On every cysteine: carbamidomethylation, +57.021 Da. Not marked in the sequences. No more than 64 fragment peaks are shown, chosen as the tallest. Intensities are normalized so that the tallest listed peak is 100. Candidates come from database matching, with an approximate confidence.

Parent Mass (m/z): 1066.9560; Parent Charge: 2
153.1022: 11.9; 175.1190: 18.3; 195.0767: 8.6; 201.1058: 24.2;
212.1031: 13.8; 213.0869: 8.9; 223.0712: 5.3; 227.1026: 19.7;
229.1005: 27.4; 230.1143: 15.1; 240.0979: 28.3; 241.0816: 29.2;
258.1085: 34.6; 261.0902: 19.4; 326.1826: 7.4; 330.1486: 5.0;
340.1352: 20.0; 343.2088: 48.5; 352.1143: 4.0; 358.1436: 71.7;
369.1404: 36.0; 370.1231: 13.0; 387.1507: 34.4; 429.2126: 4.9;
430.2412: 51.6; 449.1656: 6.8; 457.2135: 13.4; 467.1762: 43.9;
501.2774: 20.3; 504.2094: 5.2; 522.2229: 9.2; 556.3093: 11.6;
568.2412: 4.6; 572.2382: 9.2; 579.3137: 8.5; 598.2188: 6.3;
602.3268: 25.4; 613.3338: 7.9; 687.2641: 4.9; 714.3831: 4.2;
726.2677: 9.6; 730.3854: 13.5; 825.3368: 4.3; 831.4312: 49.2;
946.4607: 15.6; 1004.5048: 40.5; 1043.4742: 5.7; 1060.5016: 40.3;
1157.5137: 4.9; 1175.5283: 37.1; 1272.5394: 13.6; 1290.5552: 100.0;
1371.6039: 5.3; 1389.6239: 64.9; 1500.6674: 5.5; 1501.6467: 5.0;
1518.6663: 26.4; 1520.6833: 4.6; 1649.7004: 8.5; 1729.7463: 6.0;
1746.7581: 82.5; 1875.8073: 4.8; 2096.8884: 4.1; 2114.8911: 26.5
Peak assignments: 175.1190 is y1 +R; 343.2088 is y3 +PA; 430.2412 is y4 +S; 501.2774 is y5 +A; 602.3268 is y6 +T; 730.3854 is y7 +Q; 831.4312 is y8 +T; 946.4607 is y9 +D; 1060.5016 is y10 +N; 1175.5283 is y11 +D; 1290.5552 is y12 +D; 1389.6239 is y13 +V; 1518.6663 is y14 +E; 1649.7004 is y15 +M; 1746.7581 is y16 +P; 1875.8073 is y17 +E; 258.1085 is b2 +QE; 387.1507 is b3 +E; 326.1826 is y3-NH3; 1043.4742 is y10-NH3; 1157.5137 is y11-H2O; 1272.5394 is y12-H2O; 1371.6039 is y13-H2O; 1500.6674 is y14-H2O; 1501.6467 is y14-NH3; 1729.7463 is y16-NH3; 240.0979 is b2-H2O; 241.0816 is b2-NH3; 369.1404 is b3-H2O; 370.1231 is b3-NH3; 467.1762 is b4-NH3; 598.2188 is b5-NH3; 230.1143 is a2; 201.1058 is PM-CO internal; 227.1026 is EP internal; 229.1005 is PM internal; 261.0902 is ME internal; 340.1352 is EPM-H2O internal; 358.1436 is EPM internal; 457.2135 is PMEV internal; 572.2382 is PMEVD internal; 687.2641 is PMEVDD internal
What it could be:
1) QEEPMEVDDNDTQTASPAR	0.99
Modified residues: none; Calculated mass: 2131.8964 Da; Mass error: +0.5 ppm; Matched intensity: 84%

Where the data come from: Species listed for the study: Spodoptera frugiperda and Trichoplusia ni. Sample details: strain: Sf21; material: cells; extract: tryptic peptides, high pH reversed-phase prefractionated; method: MaxQuant Andromeda peak list, HCD FTMS. Protease used: trypsin. The software merged each recognised isotope cluster into one peak at charge 1.